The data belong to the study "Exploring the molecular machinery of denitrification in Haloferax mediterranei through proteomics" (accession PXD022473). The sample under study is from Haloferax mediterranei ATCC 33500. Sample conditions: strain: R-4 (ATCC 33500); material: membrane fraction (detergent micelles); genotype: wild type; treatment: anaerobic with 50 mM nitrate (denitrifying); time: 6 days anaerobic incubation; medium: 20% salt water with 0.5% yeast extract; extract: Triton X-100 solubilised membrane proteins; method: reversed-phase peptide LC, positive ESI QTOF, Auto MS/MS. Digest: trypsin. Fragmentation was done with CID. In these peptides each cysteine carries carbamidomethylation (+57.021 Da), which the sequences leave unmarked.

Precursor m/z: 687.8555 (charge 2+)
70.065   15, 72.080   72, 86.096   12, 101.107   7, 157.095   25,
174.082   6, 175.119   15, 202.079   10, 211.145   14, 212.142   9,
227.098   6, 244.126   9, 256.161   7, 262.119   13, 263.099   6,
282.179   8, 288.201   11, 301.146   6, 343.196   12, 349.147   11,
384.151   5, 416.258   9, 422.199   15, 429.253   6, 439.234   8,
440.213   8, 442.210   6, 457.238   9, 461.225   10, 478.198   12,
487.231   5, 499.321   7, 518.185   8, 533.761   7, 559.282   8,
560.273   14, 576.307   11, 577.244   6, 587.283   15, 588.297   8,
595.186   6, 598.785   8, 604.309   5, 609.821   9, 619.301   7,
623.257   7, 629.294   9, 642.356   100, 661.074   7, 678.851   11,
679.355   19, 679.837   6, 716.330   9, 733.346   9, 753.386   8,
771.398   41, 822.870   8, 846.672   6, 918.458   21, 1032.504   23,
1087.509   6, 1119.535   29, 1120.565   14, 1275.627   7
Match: VGVSNFEPEQLR (near certain, 99%)
PTMs: none
Chemical formula: C60H95N17O20
Calculated monoisotopic mass: 1373.6939 Da
Neutral mass: 1373.696 Da
Fragment assignments:
imm. P: 70.07
imm. V: 72.08
imm. L/I: 86.10
b_2: 157.10
y_1: 175.12
int SN: 202.08
int GVS: 244.13
b_3: 256.16
int NF: 262.12
y_2: 288.20
int VSN: 301.15
b_4: 343.20
int SNF: 349.15
y_3: 416.26
b_5-H2O: 439.23
b_5-NH3: 440.21
b_5: 457.24
y_9²⁺: 560.27
a_6: 576.31
b_6-NH3: 587.28
b_6: 604.31
y_5: 642.36
precursor-H2O²⁺: 678.85
b_7-NH3: 716.33
b_7: 733.35
y_6-H2O: 753.39
y_6: 771.40
y_7: 918.46
y_8: 1032.50
b_10: 1087.51
y_9: 1119.54
y_11: 1275.63